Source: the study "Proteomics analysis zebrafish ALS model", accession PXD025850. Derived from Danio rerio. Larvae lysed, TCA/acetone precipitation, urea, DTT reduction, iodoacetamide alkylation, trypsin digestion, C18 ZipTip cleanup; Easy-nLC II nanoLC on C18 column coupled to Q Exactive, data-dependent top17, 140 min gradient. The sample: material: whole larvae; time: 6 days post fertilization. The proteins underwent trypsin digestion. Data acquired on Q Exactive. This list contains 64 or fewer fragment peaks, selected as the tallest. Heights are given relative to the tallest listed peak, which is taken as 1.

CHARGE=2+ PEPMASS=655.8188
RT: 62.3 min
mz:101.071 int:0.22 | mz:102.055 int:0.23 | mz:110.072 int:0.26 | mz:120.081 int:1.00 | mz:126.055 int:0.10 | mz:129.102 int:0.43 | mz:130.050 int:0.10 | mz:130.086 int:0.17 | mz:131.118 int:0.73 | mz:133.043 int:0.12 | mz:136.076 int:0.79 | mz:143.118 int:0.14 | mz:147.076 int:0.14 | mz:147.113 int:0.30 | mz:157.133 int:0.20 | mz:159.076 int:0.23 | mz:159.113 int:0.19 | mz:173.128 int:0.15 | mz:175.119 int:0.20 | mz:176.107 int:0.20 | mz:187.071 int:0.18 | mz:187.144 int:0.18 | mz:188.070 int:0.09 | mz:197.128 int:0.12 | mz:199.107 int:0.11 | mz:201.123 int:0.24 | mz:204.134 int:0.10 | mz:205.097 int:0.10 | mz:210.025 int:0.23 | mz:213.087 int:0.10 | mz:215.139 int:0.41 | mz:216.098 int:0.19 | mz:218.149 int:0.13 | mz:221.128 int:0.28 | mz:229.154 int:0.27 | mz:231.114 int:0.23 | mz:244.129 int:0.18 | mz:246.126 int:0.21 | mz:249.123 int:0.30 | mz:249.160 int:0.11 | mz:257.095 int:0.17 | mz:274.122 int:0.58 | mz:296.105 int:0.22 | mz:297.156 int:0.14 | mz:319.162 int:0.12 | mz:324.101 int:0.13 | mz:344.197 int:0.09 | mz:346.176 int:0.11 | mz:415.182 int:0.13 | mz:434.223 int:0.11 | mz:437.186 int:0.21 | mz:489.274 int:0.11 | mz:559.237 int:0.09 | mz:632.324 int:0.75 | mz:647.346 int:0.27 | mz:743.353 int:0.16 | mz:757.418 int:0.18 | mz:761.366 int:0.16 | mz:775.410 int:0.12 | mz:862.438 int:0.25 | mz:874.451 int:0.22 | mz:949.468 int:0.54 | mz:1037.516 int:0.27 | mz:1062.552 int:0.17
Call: LC[+57.0215]YLEPTSEAK
Reliability: very high, 99%
Formula: C57H91N13O20S
Calculated monoisotopic mass: 1309.6224 Da
Matched intensity: 35%
Cleavages seen: 7 of 10
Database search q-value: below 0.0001
Precursor neutral mass: 1309.623 Da
Order not shown by the fragments: L1-C2, P6-T7, S8-E9
Fragment annotation: 147.113 y1 | 218.149 y2 | 434.223 y4 | 632.324 y6 | 761.366 y7 | 874.451 y8 | 1037.516 y9 | 274.122 b2 | 437.186 b3 | 129.102 y1-H2O | 130.086 y1-NH3 | 201.123 y2-NH3 | 743.353 y7-H2O | 246.126 a2 | 415.182 int(EPTS) | 102.055 immonium E | 133.043 immonium C(cam) | 136.076 immonium Y